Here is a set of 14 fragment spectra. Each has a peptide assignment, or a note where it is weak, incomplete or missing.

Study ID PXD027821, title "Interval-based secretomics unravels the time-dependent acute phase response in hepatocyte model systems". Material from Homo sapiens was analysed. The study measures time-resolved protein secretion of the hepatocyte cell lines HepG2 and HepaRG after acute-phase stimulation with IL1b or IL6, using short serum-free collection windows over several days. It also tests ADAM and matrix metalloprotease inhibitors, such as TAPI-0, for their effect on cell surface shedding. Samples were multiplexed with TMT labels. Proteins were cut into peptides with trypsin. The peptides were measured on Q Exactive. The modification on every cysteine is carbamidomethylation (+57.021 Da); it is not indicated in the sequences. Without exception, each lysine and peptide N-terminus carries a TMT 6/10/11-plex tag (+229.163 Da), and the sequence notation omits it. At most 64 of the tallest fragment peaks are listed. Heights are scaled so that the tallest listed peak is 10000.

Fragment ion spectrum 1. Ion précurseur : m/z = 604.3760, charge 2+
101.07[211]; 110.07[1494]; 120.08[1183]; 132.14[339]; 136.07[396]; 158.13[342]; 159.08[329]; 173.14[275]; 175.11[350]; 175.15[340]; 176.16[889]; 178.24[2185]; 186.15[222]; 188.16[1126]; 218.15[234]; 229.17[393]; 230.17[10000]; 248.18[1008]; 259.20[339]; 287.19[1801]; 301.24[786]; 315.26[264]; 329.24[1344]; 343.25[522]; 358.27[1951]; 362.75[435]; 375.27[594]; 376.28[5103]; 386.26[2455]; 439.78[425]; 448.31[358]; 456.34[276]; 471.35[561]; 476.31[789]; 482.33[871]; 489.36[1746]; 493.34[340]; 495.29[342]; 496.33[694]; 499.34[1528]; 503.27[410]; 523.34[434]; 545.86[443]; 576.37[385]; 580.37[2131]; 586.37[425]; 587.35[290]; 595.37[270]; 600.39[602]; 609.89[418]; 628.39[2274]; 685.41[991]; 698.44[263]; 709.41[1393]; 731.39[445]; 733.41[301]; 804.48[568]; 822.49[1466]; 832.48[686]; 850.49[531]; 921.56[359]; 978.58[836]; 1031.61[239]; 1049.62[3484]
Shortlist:
- GVLEGFK | 0.99
Molecular formula: C51[13C]8H96N10[15N]2O14 | Calculated monoisotopic mass: 1206.7378 Da | Explained intensity: 56% | Neutral mass: 1206.737 Da | Stretches of unproven order: none
Peak annotations: 120.08 = imm(F), 230.17 = whole tag, 259.20 = a1, 287.19 = b1, 358.27 = a2, 376.28 = y1, 386.26 = b2, 471.35 = a3, 499.34 = b3, 523.34 = y2, 580.37 = y3, 595.37 = prec-H2O 2+, 600.39 = a4, 628.39 = b4, 685.41 = b5, 709.41 = y4, 804.48 = y5-H2O, 822.49 = y5, 832.48 = b6, 921.56 = y6

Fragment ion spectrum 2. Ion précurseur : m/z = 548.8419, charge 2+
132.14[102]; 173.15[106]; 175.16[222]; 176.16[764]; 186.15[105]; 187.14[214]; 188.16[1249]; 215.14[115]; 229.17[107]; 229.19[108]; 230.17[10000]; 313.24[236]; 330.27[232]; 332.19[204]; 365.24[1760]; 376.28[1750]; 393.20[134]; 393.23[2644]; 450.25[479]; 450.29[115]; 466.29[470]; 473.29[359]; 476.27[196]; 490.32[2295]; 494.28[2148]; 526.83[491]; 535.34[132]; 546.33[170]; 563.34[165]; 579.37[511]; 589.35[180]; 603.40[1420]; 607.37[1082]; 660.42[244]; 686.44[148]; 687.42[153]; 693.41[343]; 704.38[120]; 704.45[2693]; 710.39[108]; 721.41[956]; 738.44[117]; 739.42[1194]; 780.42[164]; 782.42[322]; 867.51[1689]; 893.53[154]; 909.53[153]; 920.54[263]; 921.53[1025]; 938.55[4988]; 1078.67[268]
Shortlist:
- YIGFLVR | 0.60
- another sequence or form | 0.40
Neutral mass: 1095.669 Da
Peak annotations: 230.17 = whole tag, 365.24 = a1, 393.23 = b1, 535.34 = a3, 563.34 = b3, 687.42 = y6-NH3, 704.45 = y6

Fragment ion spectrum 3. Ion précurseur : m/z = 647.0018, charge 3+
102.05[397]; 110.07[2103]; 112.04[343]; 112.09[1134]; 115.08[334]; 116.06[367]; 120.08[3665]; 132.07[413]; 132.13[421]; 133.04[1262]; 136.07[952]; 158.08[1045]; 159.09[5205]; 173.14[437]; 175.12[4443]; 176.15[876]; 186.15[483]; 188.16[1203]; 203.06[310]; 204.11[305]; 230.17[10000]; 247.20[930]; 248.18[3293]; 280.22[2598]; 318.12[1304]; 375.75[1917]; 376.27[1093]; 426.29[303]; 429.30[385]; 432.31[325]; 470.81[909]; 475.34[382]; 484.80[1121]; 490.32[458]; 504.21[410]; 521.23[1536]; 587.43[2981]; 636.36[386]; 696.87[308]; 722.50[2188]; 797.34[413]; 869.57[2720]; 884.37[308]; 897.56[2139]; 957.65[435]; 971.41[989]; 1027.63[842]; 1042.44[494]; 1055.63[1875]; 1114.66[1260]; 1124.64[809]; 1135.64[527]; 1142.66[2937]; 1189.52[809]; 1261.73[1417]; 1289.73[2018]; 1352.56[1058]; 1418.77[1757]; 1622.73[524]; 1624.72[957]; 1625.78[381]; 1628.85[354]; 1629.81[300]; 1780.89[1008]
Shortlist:
- KYFASSFEWCR | 0.99
Molecular formula: C85[13C]8H133N19[15N]2O22S | Calculated monoisotopic mass: 1937.9864 Da | Explained intensity: 70% | Neutral mass: 1937.984 Da | Stretches of unproven order: W9-C10
Peak annotations: 112.09 = imm(R-NH3), 120.08 = imm(F), 133.04 = imm(C(cam)), 159.09 = imm(W), 175.12 = y1, 230.17 = whole tag, 318.12 = y2-NH3, 375.75 = b2 2+, 484.80 = b4 2+, 504.21 = y3-NH3, 521.23 = y3, 587.43 = b1, 636.36 = b7-H2O 2+, 722.50 = a2, 797.34 = y5, 869.57 = a3, 884.37 = y6, 897.56 = b3, 971.41 = y7, 1027.63 = a5, 1042.44 = y8, 1055.63 = b5, 1114.66 = a6, 1124.64 = b6-H2O, 1142.66 = b6, 1189.52 = y9, 1261.73 = a7, 1289.73 = b7, 1352.56 = y10, 1418.77 = b8

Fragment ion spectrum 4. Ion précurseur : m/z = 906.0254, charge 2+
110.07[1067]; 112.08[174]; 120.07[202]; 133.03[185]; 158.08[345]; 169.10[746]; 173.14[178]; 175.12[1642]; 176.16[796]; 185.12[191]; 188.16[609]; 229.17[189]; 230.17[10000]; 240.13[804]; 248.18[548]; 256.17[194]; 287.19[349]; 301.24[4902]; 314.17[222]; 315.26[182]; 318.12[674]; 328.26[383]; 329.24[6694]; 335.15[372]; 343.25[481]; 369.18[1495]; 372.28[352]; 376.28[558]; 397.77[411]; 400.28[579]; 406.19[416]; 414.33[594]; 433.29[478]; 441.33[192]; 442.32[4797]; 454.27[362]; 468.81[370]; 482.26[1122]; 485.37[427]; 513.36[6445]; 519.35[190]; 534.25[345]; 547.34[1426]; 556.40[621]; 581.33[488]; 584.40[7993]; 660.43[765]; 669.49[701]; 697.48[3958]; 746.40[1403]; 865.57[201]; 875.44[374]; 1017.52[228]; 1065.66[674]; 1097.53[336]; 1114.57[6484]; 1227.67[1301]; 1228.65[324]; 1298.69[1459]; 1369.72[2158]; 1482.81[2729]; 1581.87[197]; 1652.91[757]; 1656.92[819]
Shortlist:
- VLAALPAAELVQACR | 0.99
Molecular formula: C77[13C]4H140N21[15N]O22S | Calculated monoisotopic mass: 1810.0338 Da | Explained intensity: 83% | Neutral mass: 1810.036 Da | Stretches of unproven order: L10-V11
Peak annotations: 169.10 = internal PA, 175.12 = y1, 230.17 = whole tag, 240.13 = internal PAA, 256.17 = internal LAA, 301.24 = a1, 314.17 = internal AEL, 318.12 = y2-NH3, 329.24 = b1, 335.15 = y2, 369.18 = internal PAAE, 406.19 = y3, 414.33 = a2, 442.32 = b2, 482.26 = internal PAAEL, 485.37 = a3, 513.36 = b3, 534.25 = y4, 556.40 = a4, 581.33 = internal PAAELV, 584.40 = b4, 669.49 = a5, 697.48 = b5, 746.40 = y6, 865.57 = b7, 875.44 = y7, 1017.52 = y9, 1065.66 = b9, 1097.53 = y10-NH3, 1114.57 = y10, 1298.69 = y12, 1369.72 = y13, 1482.81 = y14

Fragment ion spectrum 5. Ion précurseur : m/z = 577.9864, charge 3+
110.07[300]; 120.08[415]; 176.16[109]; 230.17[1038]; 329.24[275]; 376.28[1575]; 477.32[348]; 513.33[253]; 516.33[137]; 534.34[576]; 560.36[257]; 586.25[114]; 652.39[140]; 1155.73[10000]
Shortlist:
- VPPEFDFSAHK | 0.90
Molecular formula: C76[13C]8H124N16[15N]2O21 | Calculated monoisotopic mass: 1730.9398 Da | Explained intensity: 26% | Neutral mass: 1730.937 Da | Stretches of unproven order: P2-E4, F5-A9
Peak annotations: 110.07 = imm(H), 120.08 = imm(F), 230.17 = whole tag, 329.24 = b1, 376.28 = y1, 513.33 = y2, 652.39 = b4

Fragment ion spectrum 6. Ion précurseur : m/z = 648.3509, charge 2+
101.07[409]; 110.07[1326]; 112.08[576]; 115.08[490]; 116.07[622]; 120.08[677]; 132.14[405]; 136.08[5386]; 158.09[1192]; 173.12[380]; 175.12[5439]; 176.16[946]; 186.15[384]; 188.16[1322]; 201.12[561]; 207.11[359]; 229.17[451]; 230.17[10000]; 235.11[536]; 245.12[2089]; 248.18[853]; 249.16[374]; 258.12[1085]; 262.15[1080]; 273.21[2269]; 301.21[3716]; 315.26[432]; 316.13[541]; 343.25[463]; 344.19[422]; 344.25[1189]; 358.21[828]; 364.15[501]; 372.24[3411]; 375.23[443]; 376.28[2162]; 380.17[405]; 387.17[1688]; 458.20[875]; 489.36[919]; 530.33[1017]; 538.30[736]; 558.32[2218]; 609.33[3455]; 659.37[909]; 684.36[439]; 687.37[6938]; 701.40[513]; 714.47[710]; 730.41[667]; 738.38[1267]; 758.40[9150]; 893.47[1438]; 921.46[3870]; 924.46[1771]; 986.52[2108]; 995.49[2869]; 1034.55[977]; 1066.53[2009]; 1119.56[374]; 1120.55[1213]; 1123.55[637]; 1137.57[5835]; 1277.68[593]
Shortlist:
- AAWEAYLSR | 0.99
Molecular formula: C57[13C]4H91N14[15N]O16 | Calculated monoisotopic mass: 1294.6873 Da | Explained intensity: 74% | Neutral mass: 1294.687 Da | Stretches of unproven order: none
Peak annotations: 136.08 = imm(Y), 158.09 = y1-NH3, 175.12 = y1, 201.12 = internal LS, 207.11 = internal AY-CO, 230.17 = whole tag, 235.11 = internal AY, 245.12 = y2-NH3, 258.12 = internal AW, 262.15 = y2, 273.21 = a1, 301.21 = b1, 316.13 = internal WE, 344.25 = a2, 358.21 = y3-NH3, 364.15 = internal EAY, 372.24 = b2, 375.23 = y3, 387.17 = internal AWE, 458.20 = internal AWEA, 530.33 = a3, 538.30 = y4, 558.32 = b3, 609.33 = y5, 659.37 = a4, 687.37 = b4, 730.41 = a5, 738.38 = y6, 758.40 = b5, 893.47 = a6, 921.46 = b6, 924.46 = y7, 995.49 = y8, 1034.55 = b7

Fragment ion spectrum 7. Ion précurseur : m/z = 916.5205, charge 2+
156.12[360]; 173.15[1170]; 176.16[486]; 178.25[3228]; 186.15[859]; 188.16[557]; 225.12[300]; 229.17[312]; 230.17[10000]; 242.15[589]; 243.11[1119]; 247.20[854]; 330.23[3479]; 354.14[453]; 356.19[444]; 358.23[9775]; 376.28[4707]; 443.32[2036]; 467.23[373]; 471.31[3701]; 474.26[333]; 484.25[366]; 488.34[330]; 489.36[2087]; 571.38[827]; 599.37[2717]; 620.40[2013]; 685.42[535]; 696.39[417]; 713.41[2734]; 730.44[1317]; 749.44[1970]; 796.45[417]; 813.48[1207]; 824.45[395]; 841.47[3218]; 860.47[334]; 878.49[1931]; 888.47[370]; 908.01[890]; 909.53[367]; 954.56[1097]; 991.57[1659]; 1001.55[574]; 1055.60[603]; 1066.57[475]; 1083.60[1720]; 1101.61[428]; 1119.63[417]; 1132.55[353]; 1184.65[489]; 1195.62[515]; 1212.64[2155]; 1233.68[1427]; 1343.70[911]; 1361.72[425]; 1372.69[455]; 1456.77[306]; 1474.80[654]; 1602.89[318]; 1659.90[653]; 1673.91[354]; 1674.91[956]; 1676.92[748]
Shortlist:
- QIQNQLEEMLK | 0.99
Molecular formula: C74[13C]8H140N18[15N]2O24S | Calculated monoisotopic mass: 1831.0279 Da | Explained intensity: 80% | Neutral mass: 1831.026 Da | Stretches of unproven order: none
Peak annotations: 230.17 = whole tag, 242.15 = internal IQ, 243.11 = internal QN, 330.23 = a1, 356.19 = internal IQN, 358.23 = b1, 376.28 = y1, 443.32 = a2, 471.31 = b2, 484.25 = internal IQNQ, 489.36 = y2, 571.38 = a3, 599.37 = b3, 620.40 = y3, 685.42 = a4, 696.39 = b4-NH3, 713.41 = b4, 749.44 = y4, 813.48 = a5, 824.45 = b5-NH3, 841.47 = b5, 860.47 = y5-H2O, 878.49 = y5, 908.01 = prec-NH3 2+, 954.56 = b6, 991.57 = y6, 1055.60 = a7, 1066.57 = b7-NH3, 1083.60 = b7, 1101.61 = y7-H2O, 1119.63 = y7, 1184.65 = a8, 1195.62 = b8-NH3, 1212.64 = b8, 1233.68 = y8, 1456.77 = b10, 1474.80 = y10

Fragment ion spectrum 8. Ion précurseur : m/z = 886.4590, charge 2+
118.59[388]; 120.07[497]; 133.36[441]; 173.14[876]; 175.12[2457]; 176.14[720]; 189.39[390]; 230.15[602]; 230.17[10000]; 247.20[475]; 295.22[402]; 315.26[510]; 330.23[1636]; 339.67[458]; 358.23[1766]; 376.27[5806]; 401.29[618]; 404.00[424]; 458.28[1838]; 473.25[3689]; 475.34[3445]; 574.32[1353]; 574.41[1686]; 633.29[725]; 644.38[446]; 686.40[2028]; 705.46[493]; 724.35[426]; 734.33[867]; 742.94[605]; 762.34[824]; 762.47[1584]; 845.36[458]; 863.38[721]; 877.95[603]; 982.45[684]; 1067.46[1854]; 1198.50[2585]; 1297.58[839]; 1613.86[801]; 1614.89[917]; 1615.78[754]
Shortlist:
- QDCETFGMVVK | 0.99
Molecular formula: C71[13C]8H128N16[15N]2O23S2 | Calculated monoisotopic mass: 1770.9050 Da | Explained intensity: 67% | Neutral mass: 1770.903 Da | Stretches of unproven order: none
Peak annotations: 230.17 = whole tag, 330.23 = a1, 358.23 = b1, 376.27 = y1, 473.25 = b2, 475.34 = y2, 574.41 = y3, 633.29 = b3, 705.46 = y4, 734.33 = a4, 762.34 = b4, 762.47 = y5, 845.36 = b5-H2O, 863.38 = b5, 877.95 = prec-NH3 2+, 1067.46 = b7, 1198.50 = b8, 1297.58 = b9

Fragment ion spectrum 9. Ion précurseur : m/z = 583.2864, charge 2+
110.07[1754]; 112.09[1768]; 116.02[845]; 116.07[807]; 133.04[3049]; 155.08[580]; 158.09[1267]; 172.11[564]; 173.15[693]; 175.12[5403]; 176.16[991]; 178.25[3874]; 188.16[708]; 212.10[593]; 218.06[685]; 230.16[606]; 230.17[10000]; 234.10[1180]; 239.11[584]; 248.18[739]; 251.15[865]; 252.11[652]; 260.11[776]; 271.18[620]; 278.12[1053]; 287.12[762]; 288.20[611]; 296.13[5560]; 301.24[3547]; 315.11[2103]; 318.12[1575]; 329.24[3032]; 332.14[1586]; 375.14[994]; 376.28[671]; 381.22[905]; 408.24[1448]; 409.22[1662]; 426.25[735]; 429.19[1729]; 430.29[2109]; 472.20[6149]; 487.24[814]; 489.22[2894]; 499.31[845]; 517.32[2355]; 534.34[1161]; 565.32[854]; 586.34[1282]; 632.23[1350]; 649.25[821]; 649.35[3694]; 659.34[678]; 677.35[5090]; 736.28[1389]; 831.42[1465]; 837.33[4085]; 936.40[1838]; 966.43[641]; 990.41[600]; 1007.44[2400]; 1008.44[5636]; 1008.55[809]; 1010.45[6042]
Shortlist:
- VTSCPGCR | 0.99
Molecular formula: C43[13C]4H81N14[15N]O15S2 | Calculated monoisotopic mass: 1164.5583 Da | Explained intensity: 54% | Neutral mass: 1164.558 Da | Stretches of unproven order: P5-G6
Peak annotations: 112.09 = imm(R-NH3), 133.04 = imm(C(cam)), 158.09 = y1-NH3, 175.12 = y1, 230.17 = whole tag, 301.24 = a1, 315.11 = internal CPG, 318.12 = y2-NH3, 329.24 = b1, 375.14 = y3-NH3, 430.29 = b2, 472.20 = y4-NH3, 489.22 = y4, 499.31 = b3-H2O, 517.32 = b3, 632.23 = y5-NH3, 649.25 = y5, 649.35 = a4, 659.34 = b4-H2O, 677.35 = b4, 736.28 = y6, 831.42 = b6, 837.33 = y7

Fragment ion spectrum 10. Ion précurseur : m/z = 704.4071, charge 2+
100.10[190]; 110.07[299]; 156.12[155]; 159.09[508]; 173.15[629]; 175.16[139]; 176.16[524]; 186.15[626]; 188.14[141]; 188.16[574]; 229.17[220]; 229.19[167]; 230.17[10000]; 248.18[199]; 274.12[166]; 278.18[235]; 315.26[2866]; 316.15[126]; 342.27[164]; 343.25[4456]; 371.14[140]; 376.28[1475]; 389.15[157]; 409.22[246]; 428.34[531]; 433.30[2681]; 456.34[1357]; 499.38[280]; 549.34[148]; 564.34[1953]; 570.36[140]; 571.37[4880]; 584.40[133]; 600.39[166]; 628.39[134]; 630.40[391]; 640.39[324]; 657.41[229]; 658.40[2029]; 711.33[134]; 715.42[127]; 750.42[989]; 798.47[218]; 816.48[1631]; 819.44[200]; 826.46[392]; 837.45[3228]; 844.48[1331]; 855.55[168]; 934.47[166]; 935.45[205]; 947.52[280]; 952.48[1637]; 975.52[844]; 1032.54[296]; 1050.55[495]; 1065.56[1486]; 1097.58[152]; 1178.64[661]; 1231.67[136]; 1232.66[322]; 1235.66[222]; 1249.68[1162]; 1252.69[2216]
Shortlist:
- LIDSWMGK | 0.99
Molecular formula: C59[13C]8H108N12[15N]2O16S | Calculated monoisotopic mass: 1406.7998 Da | Explained intensity: 80% | Neutral mass: 1406.800 Da | Stretches of unproven order: none
Peak annotations: 159.09 = imm(W), 230.17 = whole tag, 274.12 = internal SW, 315.26 = a1, 316.15 = internal IDS, 343.25 = b1, 371.14 = internal DSW-H2O, 376.28 = y1, 389.15 = internal DSW, 428.34 = a2, 433.30 = y2, 456.34 = b2, 564.34 = y3, 571.37 = b3, 630.40 = a4, 640.39 = b4-H2O, 658.40 = b4, 750.42 = y4, 816.48 = a5, 819.44 = y5-H2O, 826.46 = b5-H2O, 837.45 = y5, 844.48 = b5, 934.47 = y6-H2O, 935.45 = y6-NH3, 947.52 = a6, 952.48 = y6, 975.52 = b6, 1032.54 = b7, 1065.56 = y7

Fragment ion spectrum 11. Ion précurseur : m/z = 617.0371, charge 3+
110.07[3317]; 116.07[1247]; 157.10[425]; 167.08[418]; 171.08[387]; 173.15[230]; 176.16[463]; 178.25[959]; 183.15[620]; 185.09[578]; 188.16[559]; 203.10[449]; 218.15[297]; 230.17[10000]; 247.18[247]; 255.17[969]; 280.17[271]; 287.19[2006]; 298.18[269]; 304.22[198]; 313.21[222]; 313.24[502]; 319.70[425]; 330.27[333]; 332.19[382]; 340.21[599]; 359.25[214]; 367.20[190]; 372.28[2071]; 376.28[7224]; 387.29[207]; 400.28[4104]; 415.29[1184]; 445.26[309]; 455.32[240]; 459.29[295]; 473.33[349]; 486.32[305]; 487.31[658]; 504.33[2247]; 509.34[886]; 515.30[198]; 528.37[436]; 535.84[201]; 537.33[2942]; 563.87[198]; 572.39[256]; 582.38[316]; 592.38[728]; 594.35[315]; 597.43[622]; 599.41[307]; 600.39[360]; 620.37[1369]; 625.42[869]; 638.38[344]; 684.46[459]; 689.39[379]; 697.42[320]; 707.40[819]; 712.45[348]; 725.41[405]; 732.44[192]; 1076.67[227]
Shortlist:
- GIHTSPLGKPSLSP | 0.99
Molecular formula: C78[13C]8H143N19[15N]2O23 | Calculated monoisotopic mass: 1848.0875 Da | Explained intensity: 55% | Neutral mass: 1848.089 Da | Stretches of unproven order: P6-L12
Peak annotations: 110.07 = imm(H), 116.07 = y1, 185.09 = y2-H2O, 203.10 = y2, 230.17 = whole tag, 287.19 = b1, 298.18 = y3-H2O, 319.70 = b4 2+, 372.28 = a2, 400.28 = b2, 509.34 = a3, 528.37 = internal LGK, 537.33 = b3, 620.37 = b4-H2O, 625.42 = internal PLGK, 638.38 = b4, 697.42 = a5, 707.40 = b5-H2O, 725.41 = b5

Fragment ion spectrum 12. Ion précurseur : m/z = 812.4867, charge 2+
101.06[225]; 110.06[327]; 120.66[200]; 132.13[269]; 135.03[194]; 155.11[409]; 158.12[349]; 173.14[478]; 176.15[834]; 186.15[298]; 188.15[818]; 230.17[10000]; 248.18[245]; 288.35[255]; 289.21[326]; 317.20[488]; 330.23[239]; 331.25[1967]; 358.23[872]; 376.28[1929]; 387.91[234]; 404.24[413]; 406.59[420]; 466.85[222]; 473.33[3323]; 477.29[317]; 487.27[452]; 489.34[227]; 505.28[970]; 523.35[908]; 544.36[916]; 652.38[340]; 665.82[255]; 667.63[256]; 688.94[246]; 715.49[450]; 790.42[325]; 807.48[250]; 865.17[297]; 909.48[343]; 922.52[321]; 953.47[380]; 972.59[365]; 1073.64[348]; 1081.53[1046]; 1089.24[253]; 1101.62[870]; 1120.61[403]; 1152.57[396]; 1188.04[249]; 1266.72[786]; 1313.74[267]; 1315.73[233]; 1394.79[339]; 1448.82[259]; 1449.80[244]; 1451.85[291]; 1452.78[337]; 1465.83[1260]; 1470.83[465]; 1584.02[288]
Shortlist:
- QKQEEFK | 0.95
Molecular formula: C65[13C]12H125N14[15N]3O20 | Calculated monoisotopic mass: 1622.9600 Da | Explained intensity: 40% | Neutral mass: 1622.959 Da | Stretches of unproven order: Q3-E4
Peak annotations: 230.17 = whole tag, 330.23 = a1, 358.23 = b1, 376.28 = y1, 523.35 = y2, 652.38 = y3, 715.49 = b2, 909.48 = y5, 972.59 = b4, 1073.64 = a5, 1101.62 = b5

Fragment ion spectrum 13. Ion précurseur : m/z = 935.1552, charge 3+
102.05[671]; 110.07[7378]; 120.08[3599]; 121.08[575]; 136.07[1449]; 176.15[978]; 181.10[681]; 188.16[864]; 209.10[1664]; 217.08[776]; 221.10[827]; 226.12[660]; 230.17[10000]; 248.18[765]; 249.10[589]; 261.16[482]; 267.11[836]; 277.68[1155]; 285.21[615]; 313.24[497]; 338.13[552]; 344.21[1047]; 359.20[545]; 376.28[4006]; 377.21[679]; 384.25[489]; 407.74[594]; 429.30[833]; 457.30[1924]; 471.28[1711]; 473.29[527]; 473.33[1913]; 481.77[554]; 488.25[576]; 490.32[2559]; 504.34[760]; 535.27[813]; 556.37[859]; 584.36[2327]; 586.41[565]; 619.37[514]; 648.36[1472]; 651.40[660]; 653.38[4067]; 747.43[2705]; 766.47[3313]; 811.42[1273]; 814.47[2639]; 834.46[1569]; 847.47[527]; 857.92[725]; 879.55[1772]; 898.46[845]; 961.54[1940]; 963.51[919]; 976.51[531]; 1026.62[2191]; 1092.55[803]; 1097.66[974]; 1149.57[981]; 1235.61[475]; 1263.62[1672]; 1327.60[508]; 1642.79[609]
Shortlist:
- M(+15.99)ASIYSEEGNIEHAFILYNK | 0.99
Molecular formula: C121[13C]8H197N27[15N]2O38S | Calculated monoisotopic mass: 2802.4304 Da | Explained intensity: 64% | Neutral mass: 2802.444 Da | Stretches of unproven order: A2-S3, E7-N10, I11-H13
Peak annotations: 110.07 = imm(H), 120.08 = imm(F), 230.17 = whole tag, 376.28 = y1, 377.21 = b1, 384.25 = b2-CH4SO, 471.28 = b3-CH4SO, 473.29 = y2-NH3, 490.32 = y2, 535.27 = b3, 584.36 = b4-CH4SO, 648.36 = b4, 653.38 = y3, 747.43 = b5-CH4SO, 766.47 = y4, 811.42 = b5, 834.46 = b6-CH4SO, 879.55 = y5, 898.46 = b6, 1026.62 = y6, 1092.55 = b8-CH4SO, 1097.66 = y7, 1149.57 = b9-CH4SO, 1263.62 = b10-CH4SO, 1327.60 = b10, 1642.79 = b13-CH4SO

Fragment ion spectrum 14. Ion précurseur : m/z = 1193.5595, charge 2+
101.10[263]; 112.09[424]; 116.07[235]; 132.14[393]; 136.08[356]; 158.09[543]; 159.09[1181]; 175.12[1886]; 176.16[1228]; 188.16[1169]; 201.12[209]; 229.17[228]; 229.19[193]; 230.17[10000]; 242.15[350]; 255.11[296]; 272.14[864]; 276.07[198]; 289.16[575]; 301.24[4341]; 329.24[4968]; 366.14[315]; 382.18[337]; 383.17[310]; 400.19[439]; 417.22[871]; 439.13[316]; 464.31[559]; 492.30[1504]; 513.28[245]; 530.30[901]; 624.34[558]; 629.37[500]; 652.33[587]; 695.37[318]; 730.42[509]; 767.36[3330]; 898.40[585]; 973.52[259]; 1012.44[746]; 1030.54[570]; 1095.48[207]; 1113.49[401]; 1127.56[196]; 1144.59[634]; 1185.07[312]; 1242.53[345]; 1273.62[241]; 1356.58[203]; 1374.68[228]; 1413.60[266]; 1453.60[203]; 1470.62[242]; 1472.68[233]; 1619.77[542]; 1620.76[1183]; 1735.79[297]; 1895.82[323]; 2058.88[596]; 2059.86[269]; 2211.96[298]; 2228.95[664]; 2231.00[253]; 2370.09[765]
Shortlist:
- VYCDMNTENGGWTVIQNR | 0.99
Molecular formula: C98[13C]4H157N28[15N]O33S2 | Calculated monoisotopic mass: 2385.1045 Da | Explained intensity: 80% | Neutral mass: 2385.104 Da | Stretches of unproven order: none
Peak annotations: 112.09 = imm(R-NH3), 136.08 = imm(Y), 158.09 = y1-NH3, 159.09 = imm(W), 175.12 = y1, 201.12 = internal TV, 230.17 = whole tag, 242.15 = internal IQ, 272.14 = y2-NH3, 276.07 = internal CD, 289.16 = y2, 301.24 = a1, 329.24 = b1, 400.19 = y3-NH3, 417.22 = y3, 439.13 = internal YCD, 464.31 = a2, 492.30 = b2, 513.28 = y4-NH3, 530.30 = y4, 624.34 = a3, 629.37 = y5, 652.33 = b3, 730.42 = y6, 767.36 = b4, 898.40 = b5, 973.52 = y8, 1012.44 = b6, 1030.54 = y9, 1095.48 = b7-H2O, 1113.49 = b7, 1127.56 = y10-NH3, 1144.59 = y10, 1242.53 = b8, 1273.62 = y11, 1356.58 = b9, 1374.68 = y12, 1413.60 = b10, 1453.60 = b11-NH3, 1470.62 = b11, 1619.77 = y14